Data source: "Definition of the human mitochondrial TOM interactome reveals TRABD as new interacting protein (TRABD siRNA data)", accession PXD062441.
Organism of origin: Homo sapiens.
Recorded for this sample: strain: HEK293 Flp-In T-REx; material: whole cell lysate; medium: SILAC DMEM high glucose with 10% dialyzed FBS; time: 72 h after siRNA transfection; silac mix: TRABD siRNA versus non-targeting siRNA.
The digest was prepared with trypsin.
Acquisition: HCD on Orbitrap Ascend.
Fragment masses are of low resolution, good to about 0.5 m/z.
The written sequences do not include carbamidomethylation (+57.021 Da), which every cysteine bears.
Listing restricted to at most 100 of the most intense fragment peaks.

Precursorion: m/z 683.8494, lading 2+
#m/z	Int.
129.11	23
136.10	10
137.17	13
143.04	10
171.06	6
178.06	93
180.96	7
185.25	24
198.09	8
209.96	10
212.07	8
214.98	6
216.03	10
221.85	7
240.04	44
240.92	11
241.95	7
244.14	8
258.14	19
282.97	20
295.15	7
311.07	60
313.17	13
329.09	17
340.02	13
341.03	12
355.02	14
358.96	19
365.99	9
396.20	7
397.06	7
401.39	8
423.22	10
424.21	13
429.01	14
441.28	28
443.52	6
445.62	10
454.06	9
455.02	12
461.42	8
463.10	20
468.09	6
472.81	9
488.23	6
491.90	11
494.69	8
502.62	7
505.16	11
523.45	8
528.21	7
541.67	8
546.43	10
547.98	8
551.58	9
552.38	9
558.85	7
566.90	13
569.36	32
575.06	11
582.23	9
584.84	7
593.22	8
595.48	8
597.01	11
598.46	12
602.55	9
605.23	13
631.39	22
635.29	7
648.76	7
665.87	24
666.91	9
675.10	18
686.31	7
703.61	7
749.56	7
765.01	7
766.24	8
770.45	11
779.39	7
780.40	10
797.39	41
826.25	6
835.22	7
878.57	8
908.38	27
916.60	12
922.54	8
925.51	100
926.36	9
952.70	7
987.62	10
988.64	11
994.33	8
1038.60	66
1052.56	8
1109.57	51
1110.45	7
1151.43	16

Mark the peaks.
y1 +R[Label:13C(6)15N(4)]	185.25
y2 +Q	313.17
y3 +Q	441.28
y4 +Q	569.36
y6 +DL	797.39
y7 +Q	925.51
y8 +L	1038.60
y9 +A	1109.57
b2 +EQ	258.14
b3 +A	329.09
y2-H2O	295.15
y3-H2O	423.22
y6-H2O	779.39
b2-H2O	240.04
b3-H2O	311.07
a7	770.45
b4-H2O or y3-NH3	424.21
b7-H2O or y6-NH3	780.40
p-H2O(2+)	675.10
y7 M+1	926.36
y9 M+1	1110.45

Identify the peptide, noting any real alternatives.
EQALQDLQQQR[Label:13C(6)15N(4)]
Confidence in the match: near certain

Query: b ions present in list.
b2 and b3.

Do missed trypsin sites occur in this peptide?
None were missed.

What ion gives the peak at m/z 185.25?
The ion observed at m/z 185.25 is y1. It represents the last residue (R), charge 1+.

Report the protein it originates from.
Early endosome antigen 1 (EEA1, Q15075), residues 747 to 757.